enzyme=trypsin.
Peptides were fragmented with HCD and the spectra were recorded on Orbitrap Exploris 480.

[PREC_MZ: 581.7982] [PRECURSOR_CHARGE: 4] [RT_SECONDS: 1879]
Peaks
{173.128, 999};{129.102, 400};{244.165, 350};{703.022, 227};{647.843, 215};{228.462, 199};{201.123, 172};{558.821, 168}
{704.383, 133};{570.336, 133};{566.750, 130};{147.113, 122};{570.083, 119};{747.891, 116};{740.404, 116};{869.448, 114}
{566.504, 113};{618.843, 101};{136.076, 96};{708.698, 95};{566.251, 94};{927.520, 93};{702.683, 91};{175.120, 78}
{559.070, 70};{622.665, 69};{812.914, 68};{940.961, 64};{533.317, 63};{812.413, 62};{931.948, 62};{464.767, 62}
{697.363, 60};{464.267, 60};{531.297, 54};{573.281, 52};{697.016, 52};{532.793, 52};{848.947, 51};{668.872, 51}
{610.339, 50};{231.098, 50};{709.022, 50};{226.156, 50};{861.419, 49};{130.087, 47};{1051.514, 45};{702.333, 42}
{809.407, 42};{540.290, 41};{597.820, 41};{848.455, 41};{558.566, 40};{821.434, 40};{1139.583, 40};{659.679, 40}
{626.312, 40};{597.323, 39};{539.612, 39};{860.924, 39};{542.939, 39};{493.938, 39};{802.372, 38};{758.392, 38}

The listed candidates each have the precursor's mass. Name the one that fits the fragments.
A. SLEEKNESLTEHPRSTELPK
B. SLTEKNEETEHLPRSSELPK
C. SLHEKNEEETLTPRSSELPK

The peptide is SLEEKNESLTEHPRSTELPK (A). Number of matched b and y ions: 14 for A, 5 for B and 4 for C.

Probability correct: 0.99
Labelled peaks: 129.10 y1-H2O+ | 130.09 y1-NH3+ | 147.11 y1+ | 173.13 a2+ | 201.12 b2+ | 226.16 y2-H2O+ | 231.10 TE internal | 244.17 y2+ | 464.27 y8++ | 464.77 y8++ M+1 | 532.79 y9++ | 597.32 y10++ | 597.82 y10++ M+1 | 622.67 y16+++ | 647.84 y11++ | 704.38 y12++ | 708.70 y18+++ | 747.89 y13++ | 812.41 y14++ | 812.91 y14++ M+1 | 860.92 b15-NH3++ | 861.42 b15-NH3++ M+1 | 869.45 y15++ | 927.52 y8+